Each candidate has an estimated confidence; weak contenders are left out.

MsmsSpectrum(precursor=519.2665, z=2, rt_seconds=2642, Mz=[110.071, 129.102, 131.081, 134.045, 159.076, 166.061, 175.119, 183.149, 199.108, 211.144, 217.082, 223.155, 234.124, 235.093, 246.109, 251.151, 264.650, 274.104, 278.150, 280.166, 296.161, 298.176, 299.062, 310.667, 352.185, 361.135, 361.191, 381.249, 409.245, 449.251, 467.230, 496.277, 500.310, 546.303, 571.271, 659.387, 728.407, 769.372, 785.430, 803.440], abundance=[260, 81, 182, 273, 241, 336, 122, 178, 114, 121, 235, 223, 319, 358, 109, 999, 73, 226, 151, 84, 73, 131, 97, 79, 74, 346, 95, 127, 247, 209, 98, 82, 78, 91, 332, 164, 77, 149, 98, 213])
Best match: LHPTPISGTD (secure, 99%)
Mods: none; Elemental formula: C45H72N12O16; Calculated monoisotopic mass: 1036.5189 Da; Mass error: -0.5 ppm; Cleavages seen: 6 of 9; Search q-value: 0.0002; Protein's organism: Dehalobacter restrictus; Cleavage: one end was not made by the enzyme; Residues whose order the peaks leave open: L1-H2, P3-T4, S7-G8
What each peak is: 134.045 is y1, 235.093 is y2, 251.151 is b2, 449.251 is b4, 546.303 is b5, 659.387 is b6, 803.440 is b8, 217.082 is y2-H2O, 274.104 is y3-H2O, 361.135 is y4-H2O, 571.271 is y6-H2O, 769.372 is y8-H2O, 264.650 is b5-H2O++, 728.407 is b7-H2O, 785.430 is b8-H2O, 223.155 is a2, 131.081 is int(GT-CO), 159.076 is int(GT), 183.149 is int(PI-CO), 199.108 is int(PT), 211.144 is int(PI), 246.109 is int(SGT), 278.150 is int(PTP-H2O), 280.166 is int(PIS-H2O), 296.161 is int(PTP), 298.176 is int(PIS), 409.245 is int(PTPI), 496.277 is int(PTPIS), 110.071 is imm H

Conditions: The sample was sourced from Dehalobacter restrictus. The proteins had been digested by trypsin. Fragmentation was carried out by HCD, with Orbitrap Exploris 480 as the instrument.